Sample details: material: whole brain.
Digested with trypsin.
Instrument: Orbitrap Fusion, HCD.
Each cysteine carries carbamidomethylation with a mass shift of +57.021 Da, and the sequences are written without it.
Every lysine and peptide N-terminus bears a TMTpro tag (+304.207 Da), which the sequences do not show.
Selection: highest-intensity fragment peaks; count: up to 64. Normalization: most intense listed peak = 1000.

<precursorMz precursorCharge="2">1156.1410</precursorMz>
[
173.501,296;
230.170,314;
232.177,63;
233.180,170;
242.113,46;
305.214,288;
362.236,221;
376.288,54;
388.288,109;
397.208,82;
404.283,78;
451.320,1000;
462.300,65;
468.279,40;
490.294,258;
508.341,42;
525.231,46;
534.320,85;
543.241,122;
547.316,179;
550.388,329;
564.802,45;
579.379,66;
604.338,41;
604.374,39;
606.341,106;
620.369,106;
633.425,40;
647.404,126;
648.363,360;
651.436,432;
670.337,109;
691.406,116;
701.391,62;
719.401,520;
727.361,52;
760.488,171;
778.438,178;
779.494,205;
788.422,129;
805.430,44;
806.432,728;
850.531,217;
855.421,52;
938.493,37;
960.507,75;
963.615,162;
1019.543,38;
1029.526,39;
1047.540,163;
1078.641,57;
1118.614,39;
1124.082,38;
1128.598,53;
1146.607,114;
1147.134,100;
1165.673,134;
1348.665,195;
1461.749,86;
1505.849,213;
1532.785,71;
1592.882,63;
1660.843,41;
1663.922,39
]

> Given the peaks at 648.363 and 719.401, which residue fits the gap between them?
The gap is 71.038, which matches alanine (A), residue mass 71.037.

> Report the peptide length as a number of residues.
A total of 18 residues.

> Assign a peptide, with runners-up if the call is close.
GQGTASPGSVSDLAQTVK
Probability: 0.99

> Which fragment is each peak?
mz,ion
451.32,y1
550.39,y2
651.44,y3
779.49,y4
850.53,y5
963.62,y6
1078.64,y7
1165.67,y8
1505.85,y12
1592.88,y13
1663.92,y14
362.24,b1
490.29,b2
547.32,b3
648.36,b4
719.40,b5
806.43,b6
960.51,b8
1047.54,b9
1146.61,b10
1348.67,b12
1461.75,b13
1532.79,b14
1660.84,b15
633.43,y3-H2O
701.39,b5-H2O
788.42,b6-H2O
1029.53,b9-H2O
1128.60,b10-H2O
462.30,a2
620.37,a4
691.41,a5
778.44,a6
1019.54,a9
1118.61,a10
1147.13,precursor-H2O++
242.11,SPG internal
543.24,PGSVSD internal
305.21,whole tag